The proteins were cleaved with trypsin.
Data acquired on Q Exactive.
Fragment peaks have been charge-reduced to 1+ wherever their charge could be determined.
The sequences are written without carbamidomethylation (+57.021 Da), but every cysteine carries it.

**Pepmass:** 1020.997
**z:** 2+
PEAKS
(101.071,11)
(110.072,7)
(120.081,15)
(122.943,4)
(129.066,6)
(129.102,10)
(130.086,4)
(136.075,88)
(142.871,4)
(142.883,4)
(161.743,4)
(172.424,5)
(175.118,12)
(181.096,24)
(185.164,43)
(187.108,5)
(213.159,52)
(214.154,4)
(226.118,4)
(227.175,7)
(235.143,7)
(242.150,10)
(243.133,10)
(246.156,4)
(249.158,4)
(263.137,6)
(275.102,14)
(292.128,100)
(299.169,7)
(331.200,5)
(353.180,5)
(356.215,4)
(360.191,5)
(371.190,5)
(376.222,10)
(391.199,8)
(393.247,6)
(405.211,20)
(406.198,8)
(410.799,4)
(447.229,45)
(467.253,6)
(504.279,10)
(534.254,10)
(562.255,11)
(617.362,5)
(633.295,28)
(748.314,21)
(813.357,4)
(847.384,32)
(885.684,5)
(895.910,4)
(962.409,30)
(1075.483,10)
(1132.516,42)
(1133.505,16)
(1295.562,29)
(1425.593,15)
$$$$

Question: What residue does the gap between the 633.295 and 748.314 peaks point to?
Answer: With a residue mass of 115.027, aspartate (D) matches the gap of 115.019.

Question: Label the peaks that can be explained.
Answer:
- 175.118: y1
- 246.156: y2
- 360.191: y3
- 447.229: y4
- 562.255: y5
- 633.295: y6
- 748.314: y7
- 847.384: y8
- 962.409: y9
- 1075.483: y10
- 1132.516: y11
- 1295.562: y12
- 213.159: b2
- 376.222: b3
- 504.279: b4
- 617.362: b5
- 185.164: a2
- 214.154: internal-QL-CO
- 235.143: internal-VY-CO
- 242.150: internal-QL
- 243.133: internal-LE
- 263.137: internal-VY
- 292.128: internal-YQ
- 353.180: internal-QLE-H2O
- 371.190: internal-QLE
- 405.211: internal-YQL
- 406.198: internal-LEY
- 534.254: internal-YQLE
- 101.071: immonium Q
- 136.075: immonium Y

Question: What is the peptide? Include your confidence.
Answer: LVYQLEYGIDVDADSNAR
Confidence: 0.99

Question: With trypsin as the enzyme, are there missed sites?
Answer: No, none.

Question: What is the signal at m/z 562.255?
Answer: Assignment for m/z 562.255: y5, i.e. the last 5 residues (DSNAR), charge 1+.

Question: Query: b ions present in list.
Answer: b2, b3, b4 and b5.